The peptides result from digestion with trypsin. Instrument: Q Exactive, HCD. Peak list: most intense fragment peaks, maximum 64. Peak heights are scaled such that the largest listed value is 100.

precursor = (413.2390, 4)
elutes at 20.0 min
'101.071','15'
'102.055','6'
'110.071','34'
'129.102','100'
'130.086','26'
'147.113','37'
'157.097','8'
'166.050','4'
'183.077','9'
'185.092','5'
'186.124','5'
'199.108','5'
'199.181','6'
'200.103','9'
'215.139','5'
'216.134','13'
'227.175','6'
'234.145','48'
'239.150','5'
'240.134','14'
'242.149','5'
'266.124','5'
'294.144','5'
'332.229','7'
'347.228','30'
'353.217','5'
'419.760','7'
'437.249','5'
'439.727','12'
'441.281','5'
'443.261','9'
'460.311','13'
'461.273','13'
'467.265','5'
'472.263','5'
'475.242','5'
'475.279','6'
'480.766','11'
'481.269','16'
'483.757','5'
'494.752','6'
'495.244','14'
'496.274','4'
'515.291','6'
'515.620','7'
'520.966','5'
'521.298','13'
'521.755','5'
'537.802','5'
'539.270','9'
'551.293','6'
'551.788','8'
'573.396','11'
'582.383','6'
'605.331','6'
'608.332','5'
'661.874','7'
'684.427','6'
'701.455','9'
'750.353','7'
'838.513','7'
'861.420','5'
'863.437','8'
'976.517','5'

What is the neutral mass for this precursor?
1648.927 Da, obtained as 4 × (m/z − 1.00728).

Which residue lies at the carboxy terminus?
Lysine (K).

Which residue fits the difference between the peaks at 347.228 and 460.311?
The residue matching the gap of 113.083 is leucine or isoleucine (L/I), residue mass 113.084.

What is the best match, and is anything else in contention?
AQKLNEQHQLILSK
Confidence: 0.99
Alternatives: none

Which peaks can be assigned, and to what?
imm. Q 101.07 | imm. E 102.06 | imm. H 110.07 | y1-H2O 129.10 | y1-NH3 130.09 | y1 147.11 | b2-NH3 183.08 | internal-LI-CO 199.18 | b2 200.10 | y2-H2O 216.13 | internal-LI 227.18 | y2 234.15 | internal-QL 242.15 | internal-QH 266.12 | y3 347.23 | y7(2+) 419.76 | b4 441.28 | y4 460.31 | b8(2+) 475.24 | y8-NH3(2+) 475.28 | b9(2+) 539.27 | y5 573.40 | y10(2+) 605.33 | y11(2+) 661.87 | y6-NH3 684.43 | y6 701.46 | y7 838.51

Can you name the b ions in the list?
b2, b4, b8 and b9.

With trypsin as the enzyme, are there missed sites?
Total missed: 1 (after K3).

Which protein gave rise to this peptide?
Stromal membrane-associated protein 1 (SMAP1, Q8IYB5), residues 10 to 23.